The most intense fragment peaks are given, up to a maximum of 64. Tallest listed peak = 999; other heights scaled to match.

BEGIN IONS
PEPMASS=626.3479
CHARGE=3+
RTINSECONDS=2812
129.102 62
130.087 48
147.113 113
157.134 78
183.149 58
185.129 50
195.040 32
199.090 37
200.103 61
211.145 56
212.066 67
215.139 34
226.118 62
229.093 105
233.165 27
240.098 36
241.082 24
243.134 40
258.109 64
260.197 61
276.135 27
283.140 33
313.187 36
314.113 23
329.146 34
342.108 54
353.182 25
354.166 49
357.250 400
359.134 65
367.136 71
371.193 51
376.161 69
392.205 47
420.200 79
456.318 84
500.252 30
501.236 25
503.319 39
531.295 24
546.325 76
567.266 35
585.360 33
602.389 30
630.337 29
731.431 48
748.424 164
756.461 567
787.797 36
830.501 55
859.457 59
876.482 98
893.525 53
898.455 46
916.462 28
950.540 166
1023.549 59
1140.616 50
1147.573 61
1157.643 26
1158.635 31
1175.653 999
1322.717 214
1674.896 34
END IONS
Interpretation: LAQELFPQGHPIGQTLK 0.99
Mods: none | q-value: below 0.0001 | Residues the ladder does not order: L1-A2, E4-L5, P7-Q8, P11-I12, G13-T15
Peak labels:
1175.65	y11
756.46	y7
1322.72	y12
950.54	y9
147.11	y1
420.20	PQGH internal
157.13	a2
546.33	y5
258.11	QE internal
129.10	y1-H2O
226.12	PQ internal
260.20	y2
200.10	AQ internal
183.15	PI-CO internal
211.15	PI internal
893.53	y8
371.19	QEL internal
185.13	b2
130.09	y1-NH3
243.13	EL internal
313.19	b3
240.10	QE-H2O internal
329.15	AQE internal
215.14	TL internal
1674.90	y15-H2O
283.14	PQG internal
1158.64	y11-NH3
630.34	PQGHPI internal
1157.64	y11-H2O
353.18	QEL-H2O internal
531.30	y10-NH3^2+
Probable second peptide in the scan: NNFQYEVPLK (2+), giving b2 229.09, y3 357.25, b3 376.16, y4 456.32, y5 585.36, y6 748.42, y7 876.48, y8 1023.55

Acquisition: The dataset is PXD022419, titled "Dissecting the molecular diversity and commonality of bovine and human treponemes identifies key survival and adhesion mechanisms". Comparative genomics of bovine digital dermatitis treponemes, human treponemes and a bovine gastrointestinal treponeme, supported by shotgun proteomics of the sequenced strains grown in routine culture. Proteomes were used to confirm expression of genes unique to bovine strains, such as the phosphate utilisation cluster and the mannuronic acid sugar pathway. Conditions of this sample: organism: Treponema phagedenis; material: cell pellet. The digest was prepared with trypsin. The instrument in this experiment was Q Exactive.